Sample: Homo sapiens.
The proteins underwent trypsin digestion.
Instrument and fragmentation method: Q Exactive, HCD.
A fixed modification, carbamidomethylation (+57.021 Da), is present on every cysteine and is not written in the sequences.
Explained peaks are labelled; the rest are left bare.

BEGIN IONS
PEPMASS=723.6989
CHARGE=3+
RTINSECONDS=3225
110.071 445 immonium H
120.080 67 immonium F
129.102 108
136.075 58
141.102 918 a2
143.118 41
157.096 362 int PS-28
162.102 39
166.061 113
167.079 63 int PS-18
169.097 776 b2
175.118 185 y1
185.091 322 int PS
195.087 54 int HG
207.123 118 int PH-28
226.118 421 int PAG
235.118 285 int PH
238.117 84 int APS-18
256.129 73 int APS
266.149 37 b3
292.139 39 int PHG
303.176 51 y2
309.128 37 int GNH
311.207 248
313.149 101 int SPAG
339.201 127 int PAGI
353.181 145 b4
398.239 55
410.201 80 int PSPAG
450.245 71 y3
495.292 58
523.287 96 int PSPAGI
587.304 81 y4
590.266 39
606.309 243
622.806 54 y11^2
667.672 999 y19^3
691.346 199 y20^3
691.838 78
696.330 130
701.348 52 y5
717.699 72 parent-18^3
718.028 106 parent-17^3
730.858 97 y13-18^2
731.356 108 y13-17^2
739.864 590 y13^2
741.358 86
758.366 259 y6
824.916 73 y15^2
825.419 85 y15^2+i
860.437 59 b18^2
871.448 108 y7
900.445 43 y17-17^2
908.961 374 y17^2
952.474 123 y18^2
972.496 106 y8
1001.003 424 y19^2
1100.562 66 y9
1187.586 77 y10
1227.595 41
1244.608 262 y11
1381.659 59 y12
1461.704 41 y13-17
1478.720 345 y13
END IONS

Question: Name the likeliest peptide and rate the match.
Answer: PAPSPAGIPHGSQTIGNHFQR, 99%